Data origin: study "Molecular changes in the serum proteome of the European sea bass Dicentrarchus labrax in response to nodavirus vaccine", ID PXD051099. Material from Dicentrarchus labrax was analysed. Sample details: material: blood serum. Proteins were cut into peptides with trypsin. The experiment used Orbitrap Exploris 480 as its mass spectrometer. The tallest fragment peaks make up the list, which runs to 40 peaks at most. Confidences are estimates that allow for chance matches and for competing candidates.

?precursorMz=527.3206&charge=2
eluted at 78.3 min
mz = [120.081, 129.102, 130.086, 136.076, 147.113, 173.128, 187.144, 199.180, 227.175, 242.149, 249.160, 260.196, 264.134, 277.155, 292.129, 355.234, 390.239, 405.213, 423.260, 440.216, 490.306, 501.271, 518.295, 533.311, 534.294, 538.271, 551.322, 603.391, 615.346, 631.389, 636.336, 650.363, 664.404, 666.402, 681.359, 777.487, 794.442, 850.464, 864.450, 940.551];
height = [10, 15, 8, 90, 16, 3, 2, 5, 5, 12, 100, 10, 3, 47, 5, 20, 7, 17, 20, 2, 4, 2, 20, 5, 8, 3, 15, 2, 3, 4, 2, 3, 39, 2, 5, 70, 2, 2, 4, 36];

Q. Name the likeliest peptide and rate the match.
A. IYILQYLK (99%)

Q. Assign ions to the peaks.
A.
129.102	y1-H2O+
130.086	y1-NH3+
136.076	imm Y
147.113	y1+
199.180	int(IL-CO)
227.175	int(IL)
242.149	int(LQ)
249.160	a2+
260.196	y2+
264.134	int(QY-CO)
277.155	b2+
292.129	int(QY)
355.234	int(ILQ)
390.239	b3+
405.213	int(LQY)
423.260	y3+
518.295	int(YILQ)
533.311	y4-H2O+
534.294	y4-NH3+
551.322	y4+
664.404	y5+
777.487	y6+
794.442	b6+
940.551	y7+

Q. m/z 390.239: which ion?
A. m/z 390.239 corresponds to b3+, i.e. the first 3 residues (IYI), charge 1+.

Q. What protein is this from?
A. Alpha-2-macroglobulin (LOC127362163, A0A8P4KEH9), residues 1002 to 1009; it is shared, with other genes numbering 13.

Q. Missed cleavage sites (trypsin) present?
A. None present.

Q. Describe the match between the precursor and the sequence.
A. That is an error of -0.4 ppm, since the calculated m/z is 527.3208.